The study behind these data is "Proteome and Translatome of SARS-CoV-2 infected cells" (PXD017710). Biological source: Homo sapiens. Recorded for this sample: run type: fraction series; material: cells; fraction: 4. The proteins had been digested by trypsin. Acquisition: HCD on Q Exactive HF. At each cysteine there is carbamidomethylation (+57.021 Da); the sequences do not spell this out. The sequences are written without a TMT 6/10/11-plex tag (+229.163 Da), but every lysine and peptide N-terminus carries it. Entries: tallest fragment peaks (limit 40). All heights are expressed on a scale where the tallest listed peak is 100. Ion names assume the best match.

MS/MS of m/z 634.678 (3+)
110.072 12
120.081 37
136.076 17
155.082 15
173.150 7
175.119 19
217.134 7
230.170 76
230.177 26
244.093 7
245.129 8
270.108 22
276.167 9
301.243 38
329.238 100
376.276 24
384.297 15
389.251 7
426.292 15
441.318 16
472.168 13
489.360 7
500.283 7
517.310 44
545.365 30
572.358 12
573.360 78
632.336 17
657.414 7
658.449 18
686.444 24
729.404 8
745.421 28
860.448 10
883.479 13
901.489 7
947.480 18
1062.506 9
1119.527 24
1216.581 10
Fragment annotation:
* 175.119 = y1
* 276.167 = y2
* 389.251 = y3
* 517.310 = y4
* 632.336 = y5
* 745.421 = y6
* 860.448 = y7
* 947.480 = y8
* 1062.506 = y9
* 1119.527 = y10
* 1216.581 = y11
* 329.238 = b1
* 426.292 = b2
* 573.360 = b3
* 686.444 = b4
* 500.283 = y4-NH3
* 301.243 = a1
* 545.365 = a3
* 658.449 = a4
* 155.082 = int. PG
* 217.134 = int. PF-CO
* 244.093 = int. DQ
* 245.129 = int. PF
* 270.108 = int. PGD
* 472.168 = int. PGDSD
* 120.081 = F immonium
* 230.170 = intact tag
Proposed peptides:
- VPFLPGDSDLDQLTR - 99%
Elemental formula: C82[13C]4H137N20[15N]O27 | Explained intensity: 80% | Backbone bonds with an ion: 14 of 14 | Protein match: Cyclin-dependent kinase 7 (CDK7, P50613) | Protein positions: 210-224 | Species: Homo sapiens | Order taken from the database: none